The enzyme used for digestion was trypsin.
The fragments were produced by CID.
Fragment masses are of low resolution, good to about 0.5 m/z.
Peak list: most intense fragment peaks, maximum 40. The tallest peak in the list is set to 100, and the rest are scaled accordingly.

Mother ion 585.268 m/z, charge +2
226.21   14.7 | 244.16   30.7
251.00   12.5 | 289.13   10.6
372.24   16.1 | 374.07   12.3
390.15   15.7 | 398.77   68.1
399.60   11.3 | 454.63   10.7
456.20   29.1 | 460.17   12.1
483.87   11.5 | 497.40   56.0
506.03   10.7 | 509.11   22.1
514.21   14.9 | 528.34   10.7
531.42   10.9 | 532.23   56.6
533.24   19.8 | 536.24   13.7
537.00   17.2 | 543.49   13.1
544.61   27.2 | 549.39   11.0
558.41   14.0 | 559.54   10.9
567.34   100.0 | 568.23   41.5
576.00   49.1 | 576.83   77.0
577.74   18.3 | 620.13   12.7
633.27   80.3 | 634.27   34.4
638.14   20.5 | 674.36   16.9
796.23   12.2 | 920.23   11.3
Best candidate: [-17.0265]-QFDYTC[+57.0215]KPK [99%]
Modified residues: cyclisation to pyroglutamate on the N-terminus and carbamidomethylation on C6; Backbone bonds with an ion: 6 of 8; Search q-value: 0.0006; Stretches of unproven order: Q1-F2, P8-K9
Fragment annotation: y2 +PK at 244.16 | y3 +K at 372.24 | y4 +C[+57.0215] at 532.23 | y5 +T at 633.27 | y6 +Y at 796.23 | y6^2 at 398.77 | y7^2 +D at 456.20 | b3 +[-17.0265]-QFD at 374.07 | b4 +Y at 537.00 | b5 +T at 638.14 | b5-18 at 620.13 | a4 at 509.11 | parent-18^2 at 576.00 | y4 M+1 at 533.24 | y5 M+1 at 634.27